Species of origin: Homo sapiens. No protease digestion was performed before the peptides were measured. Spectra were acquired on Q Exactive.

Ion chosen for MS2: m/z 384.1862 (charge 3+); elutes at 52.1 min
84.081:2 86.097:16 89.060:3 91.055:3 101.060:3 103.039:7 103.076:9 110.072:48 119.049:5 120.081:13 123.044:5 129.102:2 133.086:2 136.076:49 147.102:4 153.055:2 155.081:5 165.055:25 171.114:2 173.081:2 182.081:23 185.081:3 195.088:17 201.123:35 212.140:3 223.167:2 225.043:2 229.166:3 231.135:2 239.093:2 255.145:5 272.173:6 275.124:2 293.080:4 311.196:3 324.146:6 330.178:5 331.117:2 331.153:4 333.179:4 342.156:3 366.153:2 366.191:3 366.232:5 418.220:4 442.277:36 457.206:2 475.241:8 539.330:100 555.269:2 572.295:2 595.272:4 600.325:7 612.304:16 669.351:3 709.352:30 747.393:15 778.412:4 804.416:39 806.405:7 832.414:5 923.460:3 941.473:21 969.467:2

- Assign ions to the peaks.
  182.081 y1 +Y | 195.088 b2 +HG | 342.156 b3 +F | 612.304 b6 +GGR | 709.352 b7 +P | 806.405 b8 +P | 969.467 b9 +Y | 324.146 b3-H2O | 595.272 b6-NH3 | 778.412 a8 | 941.473 a9 | 418.220 internal FGGR | 110.072 imm(H) | 120.081 imm(F) | 136.076 imm(Y)

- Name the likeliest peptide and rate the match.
  - HGFGGRPPYY (0.99)

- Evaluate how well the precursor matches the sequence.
  Using the theoretical m/z of 384.1858, one obtains an error of +1.0 ppm.